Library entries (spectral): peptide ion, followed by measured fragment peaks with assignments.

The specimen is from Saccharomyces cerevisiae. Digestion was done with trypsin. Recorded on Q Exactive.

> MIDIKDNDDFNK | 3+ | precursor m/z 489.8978
102.055 = 6; 104.053 = 24 = imm(M); 110.071 = 21; 120.073 = 4; 120.081 = 90 = imm(F); 129.102 = 100 = y1-H2O; 130.086 = 20 = y1-NH3; 136.075 = 30; 147.112 = 29 = y1; 172.115 = 26
173.128 = 4; 175.119 = 33; 183.149 = 5; 185.164 = 4; 187.144 = 14; 197.127 = 4; 199.106 = 11; 199.180 = 3; 201.123 = 26; 207.112 = 14
209.128 = 12; 211.145 = 4; 215.138 = 6; 217.097 = 3; 217.136 = 51 = a2; 226.118 = 10; 227.102 = 5; 228.132 = 4; 229.117 = 3; 233.164 = 5
235.091 = 5; 244.127 = 4 = y2-NH3; 249.158 = 14; 251.104 = 4; 254.149 = 15; 257.159 = 5; 260.195 = 10; 261.157 = 11 = y2; 272.169 = 6; 340.124 = 4
396.216 = 10; 433.212 = 12; 472.251 = 22; 498.222 = 5 = y8(2+); 503.285 = 4; 554.759 = 4 = y9(2+); 612.279 = 4 = y10(2+); 669.283 = 5; 677.344 = 4; 702.321 = 28
720.340 = 5; 732.333 = 11; 745.406 = 10; 758.449 = 4; 768.363 = 13; 778.369 = 4; 791.418 = 4; 793.413 = 10; 832.438 = 25; 865.408 = 18
866.397 = 4; 867.362 = 16; 868.333 = 4; 995.438 = 10 = y8
Confidence: very strong

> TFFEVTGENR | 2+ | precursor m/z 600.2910
84.044 = 12 = imm(E-H2O); 84.081 = 29; 86.097 = 100; 101.071 = 6; 102.054 = 11 = imm(E); 104.053 = 4; 110.071 = 17; 120.081 = 43 = imm(F); 129.102 = 25; 130.086 = 7
136.075 = 20; 147.112 = 17; 175.118 = 21 = y1; 185.165 = 4; 187.143 = 5; 197.127 = 4; 199.180 = 32; 200.138 = 4; 201.122 = 5 = int. VT; 213.158 = 5
215.138 = 21; 217.080 = 3; 219.111 = 4; 221.127 = 78 = a2; 231.061 = 4; 234.144 = 4; 243.133 = 13; 244.164 = 4; 249.123 = 45 = b2; 260.196 = 4
262.149 = 3; 272.171 = 6; 277.118 = 20 = int. FE; 288.201 = 5; 289.159 = 7 = y2; 424.216 = 4; 446.238 = 5; 475.224 = 11 = y4; 486.270 = 22; 512.191 = 4
557.223 = 5; 576.270 = 36 = y5; 631.328 = 5; 675.339 = 41 = y6; 735.354 = 4; 756.348 = 4; 762.356 = 6; 763.365 = 11; 804.378 = 26 = y7; 869.433 = 16
951.450 = 44 = y8; 957.478 = 6; 982.508 = 12; 987.492 = 6
Confidence: very strong

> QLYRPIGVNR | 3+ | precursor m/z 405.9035
84.045 = 10 = imm(Q-NH3); 84.081 = 23; 86.097 = 100 = imm(L/I); 97.478 = 3; 101.071 = 3 = a1; 110.071 = 12; 112.087 = 9 = imm(R-NH3); 115.087 = 3; 120.081 = 20; 129.066 = 2
129.102 = 29; 130.086 = 12; 136.075 = 30 = imm(Y); 147.113 = 17; 157.133 = 32; 173.128 = 6; 175.118 = 15 = y1; 183.113 = 2; 183.148 = 12; 185.129 = 7
187.144 = 3; 196.144 = 13; 197.129 = 13; 199.180 = 15; 201.122 = 3; 207.113 = 6; 218.149 = 2; 219.929 = 3; 224.138 = 3 = b2-H2O; 246.155 = 9
258.144 = 5; 267.898 = 3; 275.170 = 3; 289.161 = 3 = y2; 303.143 = 6; 328.196 = 3 = y6(2+); 339.249 = 3; 352.161 = 6; 359.201 = 3; 370.207 = 3
374.238 = 3; 399.899 = 10 = parent-H2O(3+); 400.234 = 10 = parent-H2O(3+)+i; 445.252 = 30 = y4; 454.179 = 3; 462.230 = 3; 480.214 = 3; 487.779 = 24 = y8(2+); 502.316 = 3; 511.296 = 6
513.306 = 3; 526.279 = 3; 533.280 = 3; 536.282 = 2; 541.307 = 7 = y5-NH3; 544.284 = 17 = b4-NH3; 558.334 = 3 = y5; 561.298 = 3; 583.220 = 13; 584.357 = 5
597.280 = 2; 626.321 = 19; 655.388 = 14 = y6; 696.301 = 6
Confidence: very strong

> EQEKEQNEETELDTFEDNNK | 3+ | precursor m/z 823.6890
191.049 = 3; 195.075 = 3; 212.102 = 3; 213.086 = 3 = int. ET-H2O; 217.081 = 4 = int. DT; 221.126 = 3; 231.097 = 4 = int. ET; 240.097 = 18 = b2-H2O; 240.132 = 3; 241.081 = 5 = b2-NH3
258.108 = 4 = b2; 261.156 = 4 = y2; 319.106 = 17; 368.192 = 10; 369.135 = 4 = b3-H2O; 375.197 = 10 = y3; 387.169 = 5; 393.248 = 20; 404.194 = 5; 432.189 = 33
490.224 = 14 = y4; 506.334 = 3; 515.256 = 8; 536.252 = 3; 579.257 = 19; 619.266 = 12 = y5; 626.275 = 5 = b5-H2O; 634.390 = 4; 717.430 = 14; 743.414 = 12
754.333 = 9 = b6-H2O; 758.333 = 3; 760.432 = 100; 766.329 = 18 = y6; 767.348 = 4; 781.422 = 30; 807.404 = 9; 851.354 = 3; 867.384 = 24 = y7; 964.408 = 5 = y8-H2O
970.424 = 5; 982.409 = 39 = y8; 998.417 = 3 = b8-NH3; 1077.484 = 4 = y9-H2O; 1095.493 = 24 = y9; 1224.528 = 5 = y10; 1259.528 = 4; 1325.585 = 8 = y11; 1356.565 = 4 = b11-H2O
Confidence: very strong